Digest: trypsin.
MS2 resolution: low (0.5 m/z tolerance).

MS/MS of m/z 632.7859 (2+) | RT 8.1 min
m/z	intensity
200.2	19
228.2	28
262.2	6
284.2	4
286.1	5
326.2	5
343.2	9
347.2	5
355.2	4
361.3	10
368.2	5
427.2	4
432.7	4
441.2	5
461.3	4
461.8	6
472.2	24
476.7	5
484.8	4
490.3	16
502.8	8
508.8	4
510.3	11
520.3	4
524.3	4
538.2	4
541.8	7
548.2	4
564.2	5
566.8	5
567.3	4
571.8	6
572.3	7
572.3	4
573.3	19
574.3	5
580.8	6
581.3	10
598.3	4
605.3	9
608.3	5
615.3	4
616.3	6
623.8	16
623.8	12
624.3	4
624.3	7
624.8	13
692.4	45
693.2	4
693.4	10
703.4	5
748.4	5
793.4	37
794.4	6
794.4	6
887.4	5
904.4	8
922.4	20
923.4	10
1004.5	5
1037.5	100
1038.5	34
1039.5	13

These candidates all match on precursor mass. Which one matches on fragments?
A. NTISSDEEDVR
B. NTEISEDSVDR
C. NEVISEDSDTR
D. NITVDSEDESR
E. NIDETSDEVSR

E = NIDETSDEVSR. Totals of matched b and y ions: 1 for A, 1 for B, 4 for C, 4 for D and 14 for E.

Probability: 99%
Peaks accounted for: a2 at 200.2, b2 at 228.2, y2 at 262.2, b3-NH3 at 326.2, b3 at 343.2, y3 at 361.3, y8^2 at 461.8, b4 at 472.2, y4 at 490.3, y9-H2O^2 at 510.3, b5 at 573.3, b5 isotope at 574.3, y5 at 605.3, precursor-H2O^2 at 623.8, y6 at 692.4, y6 isotope at 693.2, y7 at 793.4, y7 isotope at 794.4, b8-NH3 at 887.4, y8 at 922.4, y8 isotope at 923.4, y9 at 1037.5, y9 isotope at 1038.5